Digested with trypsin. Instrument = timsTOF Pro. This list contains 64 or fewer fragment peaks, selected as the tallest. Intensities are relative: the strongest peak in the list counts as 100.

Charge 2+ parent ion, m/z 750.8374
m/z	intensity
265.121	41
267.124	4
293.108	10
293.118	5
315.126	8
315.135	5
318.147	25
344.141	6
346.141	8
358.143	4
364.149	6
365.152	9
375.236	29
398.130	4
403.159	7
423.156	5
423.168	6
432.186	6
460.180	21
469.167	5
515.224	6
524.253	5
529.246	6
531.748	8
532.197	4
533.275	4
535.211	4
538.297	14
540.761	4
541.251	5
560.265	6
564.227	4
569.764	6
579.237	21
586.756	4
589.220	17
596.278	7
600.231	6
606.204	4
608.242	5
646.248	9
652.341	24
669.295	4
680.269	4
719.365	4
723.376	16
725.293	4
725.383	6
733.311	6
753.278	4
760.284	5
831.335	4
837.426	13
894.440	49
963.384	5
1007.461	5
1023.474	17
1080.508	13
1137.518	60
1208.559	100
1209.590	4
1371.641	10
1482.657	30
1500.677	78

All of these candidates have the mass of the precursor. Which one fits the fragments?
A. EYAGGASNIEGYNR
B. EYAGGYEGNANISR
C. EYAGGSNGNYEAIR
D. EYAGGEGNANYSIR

D fits best.

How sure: near certain, 99%
Assignments:
a2: 265.12
b2: 293.12
b3-H2O: 346.14
b3: 364.15
y3: 375.24
b4-H2O: 403.16
b5-H2O: 460.18
y10-H2O²⁺: 531.75
y4: 538.30
y10²⁺: 540.76
y11-H2O²⁺: 560.27
b6-H2O: 589.22
y12-NH3²⁺: 596.28
b7-H2O: 646.25
y5: 652.34
y6: 723.38
b8-H2O: 760.28
b9-H2O: 831.34
y7: 837.43
y8: 894.44
b10: 963.38
y9: 1023.47
y10: 1080.51
y11: 1137.52
y12: 1208.56
y13: 1371.64
precursor: 1500.68